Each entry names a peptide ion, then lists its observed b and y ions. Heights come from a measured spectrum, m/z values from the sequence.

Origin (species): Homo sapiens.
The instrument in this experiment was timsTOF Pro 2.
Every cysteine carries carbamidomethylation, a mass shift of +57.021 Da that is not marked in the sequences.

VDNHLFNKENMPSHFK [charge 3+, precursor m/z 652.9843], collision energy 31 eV
294.181 ... 65 <y2> | 431.240 ... 26 <y3> | 466.204 ... 23 <b4> | 495.229 ... 48 <y8(2+)> | 549.272 ... 40 <b9(2+)> | 559.277 ... 27 <y9(2+)> |
579.289 ... 40 <b5> | 606.294 ... 100 <b10(2+)> | 615.325 ... 52 <y5> | 616.298 ... 40 <y10(2+)> | 689.832 ... 41 <y11(2+)> | 726.357 ... 36 <b6> |
746.365 ... 26 <y6> | 746.374 ... 63 <y12(2+)> | 763.856 ... 31 <b13(2+)> | 832.386 ... 54 <b14(2+)> | 840.400 ... 15 <b7> | 860.408 ... 26 <y7> |
871.925 ... 30 <y14(2+)> | 905.920 ... 27 <b15(2+)> | 929.439 ... 57 <y15(2+)> | 989.451 ... 20 <y8> | 1097.537 ... 31 <b9> | 1117.546 ... 21 <y9> |
1342.621 ... 14 <b11>

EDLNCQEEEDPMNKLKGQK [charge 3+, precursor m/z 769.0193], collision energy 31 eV
358.161 ... 77 <b3> | 472.204 ... 55 <b4> | 522.305 ... 100 <y9(2+)> | 773.383 ... 33 <y13(2+)> | 837.412 ... 98 <y14(2+)> | 1043.603 ... 69 <y9> |
1088.504 ... 99 <y18(2+)> | 1262.448 ... 95 <b10>

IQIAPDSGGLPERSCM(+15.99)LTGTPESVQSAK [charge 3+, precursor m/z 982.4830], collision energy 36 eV
242.150 ... 34 <b2> | 355.234 ... 37 <b3> | 426.271 ... 100 <b4> | 839.426 ... 57 <b9> | 845.436 ... 40 <y8> | 997.470 ... 85 <y18(2+)> |
1000.482 ... 76 <b19(2+)> | 1003.505 ... 57 <y10> | 1104.553 ... 81 <y11> | 1111.033 ... 66 <y21(2+)> | 1260.589 ... 62 <y24(2+)> | 1296.107 ... 25 <y25(2+)>

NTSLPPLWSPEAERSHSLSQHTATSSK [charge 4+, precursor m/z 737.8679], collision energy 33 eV
216.098 ... 39 <b2> | 416.214 ... 66 <b4> | 422.225 ... 29 <y4> | 594.309 ... 51 <y6> | 763.887 ... 83 <y14(2+)> | 833.415 ... 100 <b15(2+)> |
901.945 ... 92 <b16(2+)> | 976.975 ... 65 <y18(2+)> | 1020.491 ... 70 <y19(2+)> | 1113.530 ... 97 <y20(2+)> | 1170.072 ... 68 <y21(2+)>

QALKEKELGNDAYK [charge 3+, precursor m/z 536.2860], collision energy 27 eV
381.213 ... 48 <y3> | 499.287 ... 60 <b9(2+)> | 519.267 ... 88 <y9(2+)> | 610.283 ... 23 <y5> | 613.822 ... 100 <b11(2+)> | 647.836 ... 47 <y11(2+)> |
667.305 ... 50 <y6> | 704.378 ... 63 <y12(2+)> | 730.873 ... 43 <b13(2+)> | 739.896 ... 43 <y13(2+)> | 780.389 ... 39 <y7> | 909.431 ... 21 <y8>

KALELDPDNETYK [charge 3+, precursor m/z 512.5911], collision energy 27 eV
433.698 ... 63 <y7(2+)> | 442.266 ... 55 <b4> | 491.212 ... 52 <y8(2+)> | 555.350 ... 65 <b5> | 563.275 ... 47 <b10(2+)> | 654.309 ... 20 <y5> |
670.377 ... 100 <b6> | 769.336 ... 41 <y6> | 866.389 ... 49 <y7> | 981.416 ... 11 <y8>